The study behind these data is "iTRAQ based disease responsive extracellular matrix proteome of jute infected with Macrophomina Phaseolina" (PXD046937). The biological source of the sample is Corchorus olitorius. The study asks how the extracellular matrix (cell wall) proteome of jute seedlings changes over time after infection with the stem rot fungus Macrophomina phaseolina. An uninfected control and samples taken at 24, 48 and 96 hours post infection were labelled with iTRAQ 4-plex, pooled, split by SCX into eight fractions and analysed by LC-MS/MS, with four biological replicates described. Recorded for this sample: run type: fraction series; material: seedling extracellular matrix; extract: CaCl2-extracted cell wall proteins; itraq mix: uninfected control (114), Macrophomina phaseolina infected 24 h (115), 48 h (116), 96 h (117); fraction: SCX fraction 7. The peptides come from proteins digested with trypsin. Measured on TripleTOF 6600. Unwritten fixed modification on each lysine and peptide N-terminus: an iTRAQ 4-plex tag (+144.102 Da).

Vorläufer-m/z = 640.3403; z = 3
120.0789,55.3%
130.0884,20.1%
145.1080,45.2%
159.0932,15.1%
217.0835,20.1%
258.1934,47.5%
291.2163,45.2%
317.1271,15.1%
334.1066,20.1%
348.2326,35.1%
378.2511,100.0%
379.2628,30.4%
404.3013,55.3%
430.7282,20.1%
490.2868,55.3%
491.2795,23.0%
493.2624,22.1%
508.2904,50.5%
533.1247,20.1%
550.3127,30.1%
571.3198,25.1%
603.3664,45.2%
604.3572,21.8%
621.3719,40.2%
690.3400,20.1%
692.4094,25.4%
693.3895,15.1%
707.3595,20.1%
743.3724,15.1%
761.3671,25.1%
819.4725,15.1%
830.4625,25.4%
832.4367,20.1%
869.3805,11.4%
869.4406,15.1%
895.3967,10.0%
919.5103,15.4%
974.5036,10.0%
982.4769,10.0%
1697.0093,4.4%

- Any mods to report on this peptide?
  No.

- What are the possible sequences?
  LYSIASSAIGDFGDSK, confident, 99%

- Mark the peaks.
  291.22  y1+
378.25  y2+
493.26  y3+
550.31  y4+
869.44  y7+
982.48  y8+
258.19  b1+
508.29  b3+
621.37  b4+
692.41  b5+
490.29  b3-H2O+
603.37  b4-H2O+
919.51  b8-H2O+
120.08  Imm-F
145.11  intact tag

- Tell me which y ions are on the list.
  y1, y2, y3, y4, y7 and y8.

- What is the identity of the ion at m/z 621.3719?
  The peak at m/z 621.3719 is b4+: the first 4 residues (LYSI), charge 1+.

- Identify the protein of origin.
  Ferredoxin--NADP reductase, chloroplastic (COLO4_21898, A0A1R3IQ40), residues 118 to 133.

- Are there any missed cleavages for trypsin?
  No missed cleavages.